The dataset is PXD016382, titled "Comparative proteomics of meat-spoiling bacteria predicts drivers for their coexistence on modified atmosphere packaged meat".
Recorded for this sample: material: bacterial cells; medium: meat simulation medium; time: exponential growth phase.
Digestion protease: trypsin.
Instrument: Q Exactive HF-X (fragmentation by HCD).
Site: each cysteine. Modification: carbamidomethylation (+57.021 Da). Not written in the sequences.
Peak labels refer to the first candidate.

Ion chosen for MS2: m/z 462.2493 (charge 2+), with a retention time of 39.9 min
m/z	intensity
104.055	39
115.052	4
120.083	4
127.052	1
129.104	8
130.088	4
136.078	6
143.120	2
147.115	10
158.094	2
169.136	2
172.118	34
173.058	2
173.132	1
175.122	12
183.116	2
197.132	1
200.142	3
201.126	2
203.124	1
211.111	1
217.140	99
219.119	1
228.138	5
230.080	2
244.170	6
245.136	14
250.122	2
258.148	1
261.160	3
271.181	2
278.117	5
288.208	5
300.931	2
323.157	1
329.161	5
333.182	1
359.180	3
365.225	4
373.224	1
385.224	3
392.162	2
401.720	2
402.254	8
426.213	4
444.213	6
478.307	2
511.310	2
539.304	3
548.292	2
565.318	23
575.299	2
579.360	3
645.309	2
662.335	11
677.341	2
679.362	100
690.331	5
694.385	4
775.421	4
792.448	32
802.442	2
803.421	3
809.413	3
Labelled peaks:
Imm-M	104.055
Imm-Y	136.078
y1-NH3	158.094
y1	175.122
int LN-CO	200.142
a2	217.140
int LN	228.138
b2	245.136
int NY-CO	250.122
y2-NH3	271.181
int NY	278.117
y2	288.208
b3	359.180
y3-NH3	385.224
int NYN	392.162
y3	402.254
y4-NH3	548.292
y4	565.318
y5-NH3	662.335
y5	679.362
y6-NH3	775.421
y6	792.448
Proposed peptide: MLNYNIR
Probability: 0.99
Alternatives: none
PTMs: none; Formula: C40H66N12O11S; Calculated monoisotopic mass: 922.4695 Da; Error: +15.8 ppm; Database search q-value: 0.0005; Protein: Ribosome hibernation promoting factor (raiA, A0A1D2KJE2); Location: 1-7; Taxon: Brochothrix thermosphacta; Observed mass: 922.484 Da
Another precursor seems to contribute: GGDDTLFAK/2 at m/z 462.23, with b2 115.052, y1 147.115, b3 230.080, y3 365.225, y4 478.307, y5 579.360, y6 694.385, y7 809.413